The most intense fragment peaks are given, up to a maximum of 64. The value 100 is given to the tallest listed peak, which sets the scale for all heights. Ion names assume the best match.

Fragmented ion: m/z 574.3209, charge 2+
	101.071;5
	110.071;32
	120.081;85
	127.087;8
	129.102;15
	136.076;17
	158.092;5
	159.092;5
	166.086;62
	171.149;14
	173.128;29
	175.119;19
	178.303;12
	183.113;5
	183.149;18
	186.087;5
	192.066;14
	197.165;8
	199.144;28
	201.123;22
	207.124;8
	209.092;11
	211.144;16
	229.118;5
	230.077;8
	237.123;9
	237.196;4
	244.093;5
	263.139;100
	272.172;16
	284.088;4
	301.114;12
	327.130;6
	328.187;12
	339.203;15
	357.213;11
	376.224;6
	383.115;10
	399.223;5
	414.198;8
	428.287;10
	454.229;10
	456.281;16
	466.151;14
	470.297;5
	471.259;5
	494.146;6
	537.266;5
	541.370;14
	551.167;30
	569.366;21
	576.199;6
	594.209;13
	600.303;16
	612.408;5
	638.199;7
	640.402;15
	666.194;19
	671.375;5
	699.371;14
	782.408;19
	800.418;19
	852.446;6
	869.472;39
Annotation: immonium F at 120.08, y(1) at 166.09, AND internal at 301.11, LDV internal at 328.19, b(3)-H2O at 339.20, b(3) at 357.21, DVLA internal at 399.22, LAND internal at 414.20, a(4) at 428.29, b(4) at 456.28, a(5) at 541.37, b(5) at 569.37, a(6) at 612.41, b(6) at 640.40, b(8)-NH3 at 852.45, b(8) at 869.47
Plausible peptides:
#1 KLDVLANDLF (confident)
PTMs: none
Theoretical neutral mass: 1146.6285 Da
Intensity explained: 34%
Cleavages seen: 6 of 9
Termini: one end was not made by the enzyme
Residues whose order the peaks leave open: K1-D3, N7-D8

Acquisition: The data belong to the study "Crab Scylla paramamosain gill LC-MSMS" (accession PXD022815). This one is from Scylla paramamosain. Protein cleavage by trypsin. Acquired on Orbitrap Fusion Lumos with HCD.